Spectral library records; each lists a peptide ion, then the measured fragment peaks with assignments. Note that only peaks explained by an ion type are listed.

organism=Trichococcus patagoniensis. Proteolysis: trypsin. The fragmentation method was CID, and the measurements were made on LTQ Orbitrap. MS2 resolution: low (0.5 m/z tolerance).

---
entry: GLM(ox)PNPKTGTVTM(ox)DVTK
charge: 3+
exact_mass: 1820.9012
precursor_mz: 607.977
peaks:
  - mz: 826.21
    intensity: 16
    ann: "y_15²⁺"
  - mz: 752.73
    intensity: 100
    ann: "y_14²⁺"
  - mz: 743.89
    intensity: 24
    ann: "y_14-H2O²⁺"
  - mz: 710.24
    intensity: 5
    ann: "y_6"
  - mz: 598.34
    intensity: 9
    ann: "b_12-H2O²⁺ or a_6"
  - mz: 551.20
    intensity: 39
    ann: "y_15³⁺"
  - mz: 547.80
    intensity: 4
    ann: "b_11-H2O²⁺"
  - mz: 456.04
    intensity: 6
    ann: "y_8²⁺"
Probability: 99%